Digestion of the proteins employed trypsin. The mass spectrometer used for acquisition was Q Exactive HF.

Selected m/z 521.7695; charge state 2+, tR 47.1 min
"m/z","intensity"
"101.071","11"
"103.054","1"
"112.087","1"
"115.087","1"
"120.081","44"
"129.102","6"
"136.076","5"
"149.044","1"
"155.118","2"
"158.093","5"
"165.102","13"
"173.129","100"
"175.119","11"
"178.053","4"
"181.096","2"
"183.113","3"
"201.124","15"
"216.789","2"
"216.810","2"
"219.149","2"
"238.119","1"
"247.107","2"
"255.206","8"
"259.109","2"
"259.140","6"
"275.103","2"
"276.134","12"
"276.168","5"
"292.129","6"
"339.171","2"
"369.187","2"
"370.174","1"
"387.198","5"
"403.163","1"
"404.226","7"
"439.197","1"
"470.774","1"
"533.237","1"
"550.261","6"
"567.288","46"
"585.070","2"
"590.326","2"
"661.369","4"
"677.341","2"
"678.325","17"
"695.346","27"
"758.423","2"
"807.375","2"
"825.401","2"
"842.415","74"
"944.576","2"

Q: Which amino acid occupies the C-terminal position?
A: Arginine (R)

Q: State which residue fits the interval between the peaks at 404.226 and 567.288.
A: Taking the difference yields 163.062, in agreement with tyrosine (Y), residue mass 163.063.

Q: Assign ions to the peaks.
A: y1+ = 175.119, y2+ = 276.168, y3+ = 404.226, y4+ = 567.288, y5+ = 695.346, y6+ = 842.415, b2+ = 201.124, y1-NH3+ = 158.093, y2-NH3+ = 259.140, y3-NH3+ = 387.198, y4-NH3+ = 550.261, y5-H2O+ = 677.341, y5-NH3+ = 678.325, y5-H2O++ = 339.171, b2-H2O+ = 183.113, a2+ = 173.129, internal FQ = 276.134, internal QY = 292.129, internal FQY = 439.197, Q immonium = 101.071, R-NH3 immonium = 112.087, F immonium = 120.081, Y immonium = 136.076

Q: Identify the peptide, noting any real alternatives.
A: TVFQYQTR (0.99)

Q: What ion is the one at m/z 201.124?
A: Peak m/z 201.124 -> b2+: the first 2 residues (TV), charge 1+.